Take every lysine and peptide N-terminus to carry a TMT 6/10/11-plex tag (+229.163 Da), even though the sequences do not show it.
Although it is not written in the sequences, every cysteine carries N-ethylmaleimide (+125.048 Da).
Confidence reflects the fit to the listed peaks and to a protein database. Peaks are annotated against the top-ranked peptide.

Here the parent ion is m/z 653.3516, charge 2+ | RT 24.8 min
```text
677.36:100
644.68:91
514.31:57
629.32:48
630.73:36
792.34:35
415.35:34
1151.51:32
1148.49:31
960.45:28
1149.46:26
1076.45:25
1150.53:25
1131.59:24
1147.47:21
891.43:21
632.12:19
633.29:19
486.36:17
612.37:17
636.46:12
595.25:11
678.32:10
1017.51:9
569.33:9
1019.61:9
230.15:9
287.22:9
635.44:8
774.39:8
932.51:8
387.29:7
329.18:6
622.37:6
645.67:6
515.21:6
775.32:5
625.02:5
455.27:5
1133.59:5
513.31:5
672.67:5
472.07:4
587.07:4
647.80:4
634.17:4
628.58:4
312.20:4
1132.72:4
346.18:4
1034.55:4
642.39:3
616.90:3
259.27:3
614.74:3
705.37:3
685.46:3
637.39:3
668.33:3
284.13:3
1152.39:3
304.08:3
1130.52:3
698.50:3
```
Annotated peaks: 677.36 -> b4, 644.68 -> parent-H2O++, 514.31 -> b3, 629.32 -> y5, 792.34 -> y6, 415.35 -> b2, 960.45 -> b6, 1131.59 -> b8, 891.43 -> y7, 486.36 -> a3, 612.37 -> y5-NH3, 678.32 -> b4 M+1, 1017.51 -> b7, 1019.61 -> y8, 287.22 -> b1, 774.39 -> b5, 932.51 -> a6, 387.29 -> a2, 329.18 -> y3-NH3, 1132.72 -> b8 M+1, 346.18 -> y3, 259.27 -> a1
Assignment: GQVYPWGNR
Chance of being right: 0.99
Formula: C57[13C]4H89N16[15N]O15
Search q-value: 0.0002
Source protein: Inactive C-alpha-formylglycine-generating enzyme 2 (Sumf2, Q8BPG6)
Precursor neutral mass: 1304.689 Da
Order not shown by the fragments: none

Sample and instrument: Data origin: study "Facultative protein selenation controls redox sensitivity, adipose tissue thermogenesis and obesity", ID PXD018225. Species: Mus musculus. Protein cleavage by trypsin. Fragmentation was carried out by CID, with LTQ Orbitrap Velos as the instrument. Expect fragment mass errors of up to 0.5 m/z.